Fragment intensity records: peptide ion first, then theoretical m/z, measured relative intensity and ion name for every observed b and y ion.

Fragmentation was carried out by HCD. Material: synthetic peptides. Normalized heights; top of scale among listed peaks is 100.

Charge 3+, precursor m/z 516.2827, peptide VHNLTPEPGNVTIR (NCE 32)
175.119 8 y1
237.135 22 b2
283.158 4 b5²⁺
288.203 2 y2
331.685 5 b6²⁺
351.178 18 b3
378.722 62 y7²⁺
389.251 19 y3
396.206 1 b7²⁺
464.262 16 b4
488.319 11 y4
491.769 2 y9²⁺
530.265 3 b10²⁺
565.309 39 b5
602.362 18 y5
659.383 42 y6
662.362 1 b6
756.436 100 y7
791.405 11 b7
885.479 3 y8
982.532 5 y9
1059.522 1 b10

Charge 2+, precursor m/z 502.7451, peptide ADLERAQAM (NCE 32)
150.058 100 y1
187.071 37 b2
221.095 51 y2
300.155 9 b3
392.701 7 b7²⁺
409.713 3 y7²⁺
428.220 6 b8²⁺
576.292 29 y5
585.299 22 b5
656.336 24 b6
705.335 81 y6
784.395 91 b7
818.419 94 y7
855.432 49 b8
933.446 35 y8

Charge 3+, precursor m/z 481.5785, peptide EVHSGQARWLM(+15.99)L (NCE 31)
132.102 43 y1
229.118 5 b2
279.137 13 y2
366.177 26 b3
433.217 26 b8²⁺
453.209 6 b4
526.257 65 b9²⁺
582.799 100 b10²⁺
656.317 16 b11²⁺

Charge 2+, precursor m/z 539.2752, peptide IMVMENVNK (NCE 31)
147.113 8 y1
245.132 47 b2
261.156 16 y2
344.200 6 b3
360.224 6 y3
367.679 1 y6²⁺
417.213 1 y7²⁺
474.267 10 y4
603.310 19 y5
734.350 47 y6
833.419 100 y7
964.459 31 y8

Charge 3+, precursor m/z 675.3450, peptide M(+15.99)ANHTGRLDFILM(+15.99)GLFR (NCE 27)
175.119 29 y1
219.080 30 b2
322.187 8 y2
333.123 10 b3
376.710 12 y6²⁺
433.252 11 y7²⁺
470.182 11 b4
492.293 32 y4
506.735 100 b9²⁺
580.269 49 b10²⁺
636.811 50 b11²⁺
639.328 52 y5
693.353 32 b12²⁺
727.403 25 y12²⁺
752.412 39 y6
777.927 38 y13²⁺
795.382 8 b14²⁺
846.456 49 y14²⁺
851.924 10 b15²⁺
865.496 19 y7
903.478 36 y15²⁺
938.996 10 y16²⁺
1012.565 29 y8

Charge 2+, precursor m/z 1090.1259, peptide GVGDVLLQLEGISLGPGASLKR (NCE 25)
175.119 27 y1
428.214 10 b5
541.298 9 b6
654.382 23 b7
728.441 24 y7
785.463 41 y8
876.523 15 y17²⁺
895.525 10 b9
898.547 11 y9
926.057 25 y18²⁺
985.579 40 y10
1012.081 13 y20²⁺
1024.567 15 b10
1081.589 93 b11
1155.684 44 y12
1194.673 12 b12
1397.811 100 y14
1525.870 22 y15

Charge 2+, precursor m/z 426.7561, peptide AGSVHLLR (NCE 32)
129.066 11 b2
175.119 27 y1
216.098 24 b3
269.677 93 y4²⁺
288.203 22 y2
315.166 1 b4
319.211 17 y5²⁺
362.727 16 y6²⁺
391.238 38 y7²⁺
401.287 58 y3
452.225 6 b5
538.346 100 y4
565.309 3 b6
637.414 16 y5
678.393 1 b7
724.446 13 y6
781.468 10 y7

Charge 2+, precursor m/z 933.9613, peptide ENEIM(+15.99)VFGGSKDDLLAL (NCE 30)
132.102 21 y1
203.139 44 y2
244.093 50 b2
316.223 6 y3
373.135 100 b3
486.219 21 b4
633.255 27 b5
719.811 10 b13²⁺
732.323 16 b6
776.353 7 b14²⁺
874.488 6 y8
879.392 7 b7
931.509 10 y9
936.413 3 b8
988.531 26 y10
1135.599 37 y11
1208.562 4 b11
1234.668 15 y12
1381.703 16 y13
1438.615 14 b13
1551.700 14 b14